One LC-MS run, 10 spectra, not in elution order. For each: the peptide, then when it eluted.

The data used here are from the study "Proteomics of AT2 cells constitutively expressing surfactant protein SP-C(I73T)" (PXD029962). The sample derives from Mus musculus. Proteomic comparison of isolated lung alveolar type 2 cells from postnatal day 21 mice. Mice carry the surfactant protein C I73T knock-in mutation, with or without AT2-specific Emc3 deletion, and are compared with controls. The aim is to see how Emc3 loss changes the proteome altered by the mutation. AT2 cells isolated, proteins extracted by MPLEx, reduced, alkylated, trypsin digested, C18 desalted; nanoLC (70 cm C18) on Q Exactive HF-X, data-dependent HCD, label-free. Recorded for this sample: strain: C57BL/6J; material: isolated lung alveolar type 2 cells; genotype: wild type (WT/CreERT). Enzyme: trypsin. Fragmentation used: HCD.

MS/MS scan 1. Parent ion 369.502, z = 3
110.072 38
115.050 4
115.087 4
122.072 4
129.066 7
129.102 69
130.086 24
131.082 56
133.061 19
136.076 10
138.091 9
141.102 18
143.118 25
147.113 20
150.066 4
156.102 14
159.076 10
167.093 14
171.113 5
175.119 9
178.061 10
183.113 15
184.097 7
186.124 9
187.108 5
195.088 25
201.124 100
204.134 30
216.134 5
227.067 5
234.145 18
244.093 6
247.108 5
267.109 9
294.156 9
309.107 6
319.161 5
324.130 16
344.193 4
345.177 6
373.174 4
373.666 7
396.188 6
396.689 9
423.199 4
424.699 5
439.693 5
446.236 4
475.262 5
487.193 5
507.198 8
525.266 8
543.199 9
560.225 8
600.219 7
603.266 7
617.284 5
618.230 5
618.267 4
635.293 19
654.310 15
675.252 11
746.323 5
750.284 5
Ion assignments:
y1 +K: 147.11
y2 +G: 204.13
y3 +D: 319.16
y4 +R: 475.26
y5 +C[Carbamidomethyl]: 635.29
y7 2+ +DQ: 439.69
y1-H2O: 129.10
y1-NH3: 130.09
y2-H2O: 186.12
y2-NH3: 187.11
y5-H2O: 617.28
y5-NH3: 618.27
y6-NH3: 746.32
y6-H2O 2+: 373.17
y6-NH3 2+: 373.67
a2: 201.12
int(DQC[Carbamidomethyl]R): 560.23
What it could be:
- DLDQC[Carbamidomethyl]RDGK (0.99)
Recorded at 9.0 min

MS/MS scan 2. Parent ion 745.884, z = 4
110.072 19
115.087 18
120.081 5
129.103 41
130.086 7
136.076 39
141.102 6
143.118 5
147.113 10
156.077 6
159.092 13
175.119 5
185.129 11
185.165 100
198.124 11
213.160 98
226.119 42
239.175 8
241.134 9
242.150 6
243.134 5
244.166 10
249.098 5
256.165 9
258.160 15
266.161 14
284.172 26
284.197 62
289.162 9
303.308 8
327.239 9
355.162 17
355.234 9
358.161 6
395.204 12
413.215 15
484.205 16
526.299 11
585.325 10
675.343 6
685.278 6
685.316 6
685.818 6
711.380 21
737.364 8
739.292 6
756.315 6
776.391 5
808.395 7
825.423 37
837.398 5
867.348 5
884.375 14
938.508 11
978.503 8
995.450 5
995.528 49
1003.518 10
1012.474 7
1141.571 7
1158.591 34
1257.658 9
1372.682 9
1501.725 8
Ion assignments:
y1 +K: 147.11
y2 +H: 284.17
y3 +E: 413.22
y4 +I: 526.30
y6 +GQ: 711.38
y7 +N: 825.42
y8 +L: 938.51
y9 +G: 995.53
y10 +Y: 1158.59
y11 +V: 1257.66
y12 +D: 1372.68
y13 +E: 1501.73
b2 +VL: 213.16
b3 +A: 284.20
b4 +A: 355.23
y1-H2O: 129.10
y1-NH3: 130.09
y2-H2O: 266.16
y3-H2O: 395.20
y7-NH3: 808.40
y9-NH3: 978.50
y10-NH3: 1141.57
b13-NH3 2+: 675.34
a2: 185.17
a4: 327.24
int(LA): 185.13
int(PQ-CO): 198.12
int(PQ): 226.12
int(QI): 242.15
int(IE): 243.13
int(LAA): 256.17
int(PQE): 355.16
int(IED): 358.16
int(PQEE): 484.21
int(PQEESN): 685.28
imm(H): 110.07
imm(Y): 136.08
What it could be:
- VLAAPQEESNAQKIEDVYGLNGQIEHK (0.99)
Recorded at 86.3 min

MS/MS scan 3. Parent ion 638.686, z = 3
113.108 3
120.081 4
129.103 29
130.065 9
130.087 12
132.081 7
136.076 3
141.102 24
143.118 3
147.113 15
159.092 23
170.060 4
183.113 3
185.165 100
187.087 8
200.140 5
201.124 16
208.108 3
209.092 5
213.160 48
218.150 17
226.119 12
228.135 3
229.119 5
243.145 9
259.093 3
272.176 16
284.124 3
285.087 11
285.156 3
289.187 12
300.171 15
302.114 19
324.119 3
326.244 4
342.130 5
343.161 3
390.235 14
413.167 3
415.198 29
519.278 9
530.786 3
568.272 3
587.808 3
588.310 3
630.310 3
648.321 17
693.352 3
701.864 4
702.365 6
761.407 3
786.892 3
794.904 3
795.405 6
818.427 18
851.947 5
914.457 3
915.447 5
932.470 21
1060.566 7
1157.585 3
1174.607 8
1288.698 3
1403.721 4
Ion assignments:
y1 +K: 147.11
y2 +A: 218.15
y3 +A: 289.19
y4 +T: 390.24
y5 +E: 519.28
y6 +E: 648.32
y7 +I: 761.41
y8 +G: 818.43
y9 +N: 932.47
y10 +K: 1060.57
y10 2+: 530.79
y11 +N: 1174.61
y11 2+: 587.81
y13 2+ +DI: 701.86
y14 2+ +W: 794.90
b2 +LV: 213.16
b3 +L: 326.24
y1-H2O: 129.10
y1-NH3: 130.09
y2-H2O: 200.14
y2-NH3: 201.12
y6-H2O: 630.31
y9-H2O: 914.46
y9-NH3: 915.45
y11-NH3: 1157.59
y13-NH3 2+: 693.35
a2: 185.17
int(IN): 228.14
int(DI): 229.12
int(NK): 243.15
int(EE): 259.09
int(LW-CO): 272.18
int(NGI): 285.16
int(LW): 300.17
int(WD): 302.11
int(DIN): 343.16
int(LWD): 415.20
imm(W): 159.09
y11 2+ M+1: 588.31
y13 2+ M+1: 702.37
y14 2+ M+1: 795.41
What it could be:
- LVLWDINKNGIEETAAK (0.99)
Recorded at 102.9 min

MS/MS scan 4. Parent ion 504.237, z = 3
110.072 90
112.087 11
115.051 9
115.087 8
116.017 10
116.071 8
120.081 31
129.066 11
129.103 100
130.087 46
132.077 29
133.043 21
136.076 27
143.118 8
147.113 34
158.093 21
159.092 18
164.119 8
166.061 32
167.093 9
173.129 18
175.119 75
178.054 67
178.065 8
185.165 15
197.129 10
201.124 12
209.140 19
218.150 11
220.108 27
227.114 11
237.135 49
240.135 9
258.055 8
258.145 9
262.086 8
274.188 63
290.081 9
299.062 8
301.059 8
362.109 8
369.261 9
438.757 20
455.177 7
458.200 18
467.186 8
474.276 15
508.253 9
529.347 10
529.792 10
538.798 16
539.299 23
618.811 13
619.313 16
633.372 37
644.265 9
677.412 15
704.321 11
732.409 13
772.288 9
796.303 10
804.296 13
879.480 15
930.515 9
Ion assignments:
y1 +R: 175.12
y5: 633.37
y7 2+ +SR: 438.76
y8 2+ +A: 474.28
y9 2+ +E: 538.80
y10 2+ +C[Carbamidomethyl]: 618.81
y1-NH3: 158.09
y8-NH3: 930.52
y9-H2O 2+: 529.79
b2-NH3: 258.06
imm(R-NH3): 112.09
imm(F): 120.08
imm(C(cam)): 133.04
y10 2+ M+1: 619.31
What it could be:
- NC[Carbamidomethyl]C[Carbamidomethyl]EASRPFTLR (0.99)
Recorded at 43.8 min

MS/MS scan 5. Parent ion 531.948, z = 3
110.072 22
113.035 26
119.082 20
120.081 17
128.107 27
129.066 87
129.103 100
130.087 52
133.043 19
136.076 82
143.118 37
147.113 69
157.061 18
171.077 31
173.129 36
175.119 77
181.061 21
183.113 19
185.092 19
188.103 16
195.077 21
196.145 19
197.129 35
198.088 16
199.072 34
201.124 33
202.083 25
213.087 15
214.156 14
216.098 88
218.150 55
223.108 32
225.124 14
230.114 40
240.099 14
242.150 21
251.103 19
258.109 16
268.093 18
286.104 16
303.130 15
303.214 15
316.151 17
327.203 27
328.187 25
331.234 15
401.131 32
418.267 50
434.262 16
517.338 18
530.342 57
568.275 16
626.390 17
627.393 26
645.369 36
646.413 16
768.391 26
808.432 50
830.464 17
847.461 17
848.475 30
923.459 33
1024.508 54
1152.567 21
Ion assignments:
y1 +R: 175.12
y2 +K: 303.21
y4 +NL: 530.34
y5 +D: 645.37
y6 +Y: 808.43
y7 +D: 923.46
y8 +T: 1024.51
y9 +Q: 1152.57
b2 +VT: 201.12
y9-NH3 2+: 568.28
b2-H2O: 183.11
b7-H2O: 768.39
a2: 173.13
imm(Y): 136.08
What it could be:
- VTQLQTDYDNLKR (0.99)
Recorded at 52.1 min

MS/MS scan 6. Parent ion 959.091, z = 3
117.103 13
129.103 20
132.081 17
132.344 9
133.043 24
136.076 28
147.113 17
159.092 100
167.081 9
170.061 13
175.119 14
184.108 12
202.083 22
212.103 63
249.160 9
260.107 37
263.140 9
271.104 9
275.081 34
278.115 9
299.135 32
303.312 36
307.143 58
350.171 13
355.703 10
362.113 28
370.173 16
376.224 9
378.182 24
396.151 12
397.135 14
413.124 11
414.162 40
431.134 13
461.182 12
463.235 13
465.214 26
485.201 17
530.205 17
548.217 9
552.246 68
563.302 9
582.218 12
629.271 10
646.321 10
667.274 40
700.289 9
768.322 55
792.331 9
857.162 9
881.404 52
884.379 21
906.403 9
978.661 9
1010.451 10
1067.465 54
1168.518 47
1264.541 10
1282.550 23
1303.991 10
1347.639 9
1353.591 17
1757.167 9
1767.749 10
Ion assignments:
y1 +K: 147.11
y2 +C[Carbamidomethyl]: 307.14
y3 +A: 378.18
y4 +S: 465.21
y5 +S: 552.25
y6 +D: 667.27
y7 +T: 768.32
y8 +L: 881.40
y9 +E: 1010.45
y10 +G: 1067.47
y11 +T: 1168.52
y12 +N: 1282.55
y13 +A: 1353.59
b2 +VC[Carbamidomethyl]: 260.11
b4 +NS: 461.18
b5 +S: 548.22
y1-H2O: 129.10
y12-H2O: 1264.54
b5-H2O: 530.21
b6-H2O: 629.27
b7-H2O: 792.33
b8-NH3: 906.40
int(PN-CO): 184.11
int(NS): 202.08
int(PN): 212.10
int(VY): 263.14
int(C[Carbamidomethyl]N): 275.08
int(PNS): 299.14
int(SVY): 350.17
int(C[Carbamidomethyl]NS): 362.11
int(VYL): 376.22
int(PNSD): 414.16
int(YLW): 463.24
int(PNSDA): 485.20
imm(C(cam)): 133.04
imm(Y): 136.08
imm(W): 159.09
What it could be:
- VC[Carbamidomethyl]NSSVYLWPNSDANTGELTDSSAC[Carbamidomethyl]K (0.99)
Recorded at 98.2 min

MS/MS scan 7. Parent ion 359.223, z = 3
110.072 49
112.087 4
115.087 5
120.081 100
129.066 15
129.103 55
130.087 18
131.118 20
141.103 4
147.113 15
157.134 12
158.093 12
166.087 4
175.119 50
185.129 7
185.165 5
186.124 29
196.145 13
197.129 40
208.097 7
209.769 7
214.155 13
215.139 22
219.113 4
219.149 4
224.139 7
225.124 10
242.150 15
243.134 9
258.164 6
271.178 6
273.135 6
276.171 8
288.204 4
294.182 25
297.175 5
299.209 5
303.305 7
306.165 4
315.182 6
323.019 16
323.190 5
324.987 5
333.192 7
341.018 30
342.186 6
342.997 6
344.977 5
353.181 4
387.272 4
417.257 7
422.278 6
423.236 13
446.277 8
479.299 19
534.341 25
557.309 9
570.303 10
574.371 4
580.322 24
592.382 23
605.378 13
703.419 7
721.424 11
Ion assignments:
y1 +K: 147.11
y2 +F: 294.18
y3 +K: 422.28
y4 +G: 479.30
y5 +L: 592.38
y6 +E: 721.42
b2 +LQ: 242.15
y1-H2O: 129.10
y1-NH3: 130.09
y2-H2O: 276.17
y6-H2O: 703.42
b2-H2O: 224.14
b2-NH3: 225.12
a2: 214.16
int(LGK): 299.21
int(GKF): 333.19
int(LGKF): 446.28
imm(F): 120.08
What it could be:
- LQIELGKFK (0.99)
Recorded at 78.9 min

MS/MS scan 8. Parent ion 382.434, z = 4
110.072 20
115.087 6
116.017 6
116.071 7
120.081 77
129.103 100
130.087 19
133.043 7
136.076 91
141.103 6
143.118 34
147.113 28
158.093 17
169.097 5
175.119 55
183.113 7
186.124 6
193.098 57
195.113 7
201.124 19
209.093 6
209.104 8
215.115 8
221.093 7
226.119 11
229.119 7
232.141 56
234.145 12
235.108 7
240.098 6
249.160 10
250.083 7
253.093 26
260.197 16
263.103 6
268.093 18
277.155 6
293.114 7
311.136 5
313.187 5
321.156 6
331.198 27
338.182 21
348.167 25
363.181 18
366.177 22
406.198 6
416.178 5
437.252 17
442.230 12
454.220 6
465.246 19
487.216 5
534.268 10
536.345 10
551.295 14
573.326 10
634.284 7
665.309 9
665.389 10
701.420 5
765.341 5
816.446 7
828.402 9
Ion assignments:
y1 +R: 175.12
y2 +G: 232.14
y3 +M: 363.18
y6 +IEC[Carbamidomethyl]: 765.34
b4: 416.18
b5 +A: 487.22
b6 +F: 634.28
y1-NH3: 158.09
y2-NH3: 215.12
b5-H2O 2+: 235.11
imm(F): 120.08
imm(C(cam)): 133.04
What it could be:
- DGKDAFKIEC[Carbamidomethyl]MGR (0.99)
Recorded at 52.9 min

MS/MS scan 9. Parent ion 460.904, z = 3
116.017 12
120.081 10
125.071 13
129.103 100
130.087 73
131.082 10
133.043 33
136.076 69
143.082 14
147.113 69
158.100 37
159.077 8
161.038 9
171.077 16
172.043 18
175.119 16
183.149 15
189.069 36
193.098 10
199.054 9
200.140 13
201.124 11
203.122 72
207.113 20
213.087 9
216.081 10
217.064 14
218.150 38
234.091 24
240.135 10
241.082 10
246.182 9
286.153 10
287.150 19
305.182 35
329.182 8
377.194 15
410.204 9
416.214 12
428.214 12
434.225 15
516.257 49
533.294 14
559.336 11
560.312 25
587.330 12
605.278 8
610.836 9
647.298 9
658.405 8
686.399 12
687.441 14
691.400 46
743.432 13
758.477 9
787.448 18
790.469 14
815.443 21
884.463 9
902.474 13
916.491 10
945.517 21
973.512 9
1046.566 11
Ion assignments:
y1 +K: 147.11
y2 +A: 218.15
y3 +S: 305.18
y4 +E: 434.23
y5 +V: 533.29
y7 +PI: 743.43
y10 2+ +GYR: 560.31
y11 2+ +T: 610.84
y1-H2O: 129.10
y1-NH3: 130.09
y2-H2O: 200.14
y2-NH3: 201.12
y4-H2O: 416.21
a1: 133.04
a2: 234.09
int(GYR): 377.19
imm(Y): 136.08
What it could be:
- C[Carbamidomethyl]TGYRPIVESAK (0.99)
Recorded at 27.0 min

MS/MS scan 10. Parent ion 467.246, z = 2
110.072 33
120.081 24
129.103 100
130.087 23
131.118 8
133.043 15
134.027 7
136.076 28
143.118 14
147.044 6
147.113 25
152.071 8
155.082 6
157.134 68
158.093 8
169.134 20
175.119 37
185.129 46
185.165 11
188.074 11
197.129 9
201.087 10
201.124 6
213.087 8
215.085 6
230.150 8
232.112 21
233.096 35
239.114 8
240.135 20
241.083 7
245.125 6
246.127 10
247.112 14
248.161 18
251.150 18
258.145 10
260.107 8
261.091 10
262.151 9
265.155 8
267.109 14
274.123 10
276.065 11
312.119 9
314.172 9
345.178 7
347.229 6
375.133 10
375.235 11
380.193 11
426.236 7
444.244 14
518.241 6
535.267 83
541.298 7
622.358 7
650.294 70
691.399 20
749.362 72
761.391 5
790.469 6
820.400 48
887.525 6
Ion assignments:
y1 +R: 175.12
y2 +S: 262.15
y3 +L: 375.24
y4 +C[Carbamidomethyl]: 535.27
y5 +D: 650.29
y6 +V: 749.36
y7 +A: 820.40
b2 +LA: 185.13
y1-NH3: 158.09
y2-NH3: 245.13
y4-NH3: 518.24
a2: 157.13
int(VDC[Carbamidomethyl]): 375.13
imm(C(cam)): 133.04
What it could be:
- LAVDC[Carbamidomethyl]LSR (0.99)
Probably mixed in: LC[Carbamidomethyl]VLHEKTPVSEKVTK [z=4] - y1 147.11, y2 248.16, b2 274.12, y3 347.23, y6 691.40, y7 790.47, y8 887.53
Recorded at 43.3 min